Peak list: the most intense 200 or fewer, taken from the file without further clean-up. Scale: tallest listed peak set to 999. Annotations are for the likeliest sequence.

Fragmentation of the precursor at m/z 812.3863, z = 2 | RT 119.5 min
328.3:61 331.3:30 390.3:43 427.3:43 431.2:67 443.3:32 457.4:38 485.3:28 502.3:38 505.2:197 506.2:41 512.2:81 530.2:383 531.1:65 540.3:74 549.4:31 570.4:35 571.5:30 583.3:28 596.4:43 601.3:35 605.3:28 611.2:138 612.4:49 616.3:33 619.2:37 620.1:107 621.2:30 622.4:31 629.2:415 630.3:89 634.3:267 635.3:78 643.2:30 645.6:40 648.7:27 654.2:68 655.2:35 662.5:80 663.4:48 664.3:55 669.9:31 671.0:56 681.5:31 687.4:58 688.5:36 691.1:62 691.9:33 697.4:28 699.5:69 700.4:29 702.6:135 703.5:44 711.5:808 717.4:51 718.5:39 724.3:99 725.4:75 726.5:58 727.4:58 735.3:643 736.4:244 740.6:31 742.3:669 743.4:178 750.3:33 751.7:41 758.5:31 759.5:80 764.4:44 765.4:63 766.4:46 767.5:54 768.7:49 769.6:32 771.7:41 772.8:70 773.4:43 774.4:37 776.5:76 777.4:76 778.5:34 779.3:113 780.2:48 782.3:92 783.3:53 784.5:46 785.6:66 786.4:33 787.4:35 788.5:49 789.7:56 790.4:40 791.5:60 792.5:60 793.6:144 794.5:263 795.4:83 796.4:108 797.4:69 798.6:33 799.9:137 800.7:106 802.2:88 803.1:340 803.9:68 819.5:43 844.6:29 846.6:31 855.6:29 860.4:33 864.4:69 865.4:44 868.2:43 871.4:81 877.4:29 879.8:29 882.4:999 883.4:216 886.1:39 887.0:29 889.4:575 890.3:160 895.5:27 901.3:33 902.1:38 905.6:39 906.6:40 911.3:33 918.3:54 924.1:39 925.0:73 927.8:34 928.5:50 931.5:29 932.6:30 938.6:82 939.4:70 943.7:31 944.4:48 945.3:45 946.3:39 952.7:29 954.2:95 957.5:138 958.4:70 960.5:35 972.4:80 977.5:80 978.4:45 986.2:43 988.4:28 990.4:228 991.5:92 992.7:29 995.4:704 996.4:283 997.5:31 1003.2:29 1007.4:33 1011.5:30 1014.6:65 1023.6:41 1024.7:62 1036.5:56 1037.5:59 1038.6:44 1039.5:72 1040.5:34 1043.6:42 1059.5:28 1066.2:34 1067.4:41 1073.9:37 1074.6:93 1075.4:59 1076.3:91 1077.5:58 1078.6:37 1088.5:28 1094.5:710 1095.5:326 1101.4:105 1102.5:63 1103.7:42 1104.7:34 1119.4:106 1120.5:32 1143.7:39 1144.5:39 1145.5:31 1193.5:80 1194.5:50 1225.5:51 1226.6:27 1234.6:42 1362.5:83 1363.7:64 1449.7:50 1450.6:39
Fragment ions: 505.2: y4; 634.3: y5 +E; 735.3: y6 +T; 882.4: y7 +F; 995.4: y8 +L; 1094.5: y9 +V; 1193.5: y10 +V; 711.5: y12^2+ +PM; 530.2: b5; 629.2: b6 +V; 742.3: b7 +L; 889.4: b8 +F; 990.4: b9 +T; 1119.4: b10 +E; 1234.6: b11 +D; 1362.5: b12 +Q; 1449.7: b13 +S; 864.4: y7-H2O; 512.2: b5-H2O; 611.2: b6-H2O; 724.3: b7-H2O; 871.4: b8-H2O; 972.4: b9-H2O; 1101.4: b10-H2O; 803.1: precursor-H2O^2+; 506.2: y4 isotope; 531.1: b5 isotope; 612.4: b6-H2O isotope; 630.3: b6 isotope; 635.3: y5 isotope; 736.4: y6 isotope; 743.4: b7 isotope; 883.4: y7 isotope; 890.3: b8 isotope; 991.5: b9 isotope; 996.4: y8 isotope; 1095.5: y9 isotope; 1102.5: b10-H2O isotope; 1120.5: b10 isotope; 1194.5: y10 isotope; 1363.7: b12 isotope; 1450.6: b13 isotope
Rank 1: SDPMVVLFTEDQSR, probability 99%
Chemical formula: C69H110N18O25S | Explained intensity: 55% | Order not fixed by the main ion series: S1-D2, P3-M4

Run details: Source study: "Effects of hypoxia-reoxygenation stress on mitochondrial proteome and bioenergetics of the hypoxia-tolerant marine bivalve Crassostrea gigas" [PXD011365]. Sample organism: Magallana gigas. Experimental condition: material: gill mitochondria; extract: phosphoprotein-enriched mitochondrial proteins. The protein sample was treated with trypsin for digestion. Precursors were fragmented using CID. Expect fragment mass errors of up to 0.5 m/z.